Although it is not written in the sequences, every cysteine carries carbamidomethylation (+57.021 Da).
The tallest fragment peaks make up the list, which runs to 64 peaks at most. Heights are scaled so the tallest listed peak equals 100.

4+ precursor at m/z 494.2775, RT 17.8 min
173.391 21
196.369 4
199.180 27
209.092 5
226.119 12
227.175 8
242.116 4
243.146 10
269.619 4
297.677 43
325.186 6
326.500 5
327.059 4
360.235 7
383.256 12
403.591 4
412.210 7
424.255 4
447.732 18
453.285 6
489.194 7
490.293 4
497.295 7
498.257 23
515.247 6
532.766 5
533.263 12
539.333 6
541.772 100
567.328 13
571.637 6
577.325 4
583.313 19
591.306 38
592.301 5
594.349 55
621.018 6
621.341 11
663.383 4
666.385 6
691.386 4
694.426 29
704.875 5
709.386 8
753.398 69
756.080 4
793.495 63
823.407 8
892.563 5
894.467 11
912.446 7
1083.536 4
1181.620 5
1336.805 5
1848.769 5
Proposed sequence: LLNKPAGVVSTANDPHGRK (prob. 99%)
Elemental formula: C85H144N28O26
Calculated monoisotopic mass: 1973.0807 Da
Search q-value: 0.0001
Protein: Pseudouridine synthase (rluB, A0A0D8FSC5)
Observed mass: 1973.081 Da
Annotated peaks: 360.235 y3 | 497.295 y4 | 594.349 y5 | 297.677 y5²⁺ | 709.386 y6 | 823.407 y7 | 412.210 y7²⁺ | 894.467 y8 | 447.732 y8²⁺ | 498.257 y9²⁺ | 541.772 y10²⁺ | 1181.620 y11 | 591.306 y11²⁺ | 704.875 y14²⁺ | 753.398 y15²⁺ | 583.313 y17³⁺ | 621.018 y18³⁺ | 227.175 b2 | 694.426 b7 | 793.495 b8 | 892.563 b9 | 490.293 b10²⁺ | 577.325 y5-NH3 | 532.766 y10-H2O²⁺ | 533.263 y10-NH3²⁺ | 567.328 b12-H2O²⁺ | 199.180 a2 | 226.119 int. PAG | 243.146 int. NK | 325.186 int. PAGV | 424.255 int. PAGVV | 453.285 int. LNKP

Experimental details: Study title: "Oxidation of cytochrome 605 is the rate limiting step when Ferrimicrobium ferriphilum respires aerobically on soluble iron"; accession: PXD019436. Organism: Ferrimicrobium acidiphilum DSM 19497. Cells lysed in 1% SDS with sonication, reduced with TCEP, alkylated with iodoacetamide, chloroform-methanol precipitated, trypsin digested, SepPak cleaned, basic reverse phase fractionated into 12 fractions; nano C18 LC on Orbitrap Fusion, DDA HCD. Digested with trypsin. Which instrument and fragmentation? Orbitrap Fusion and HCD.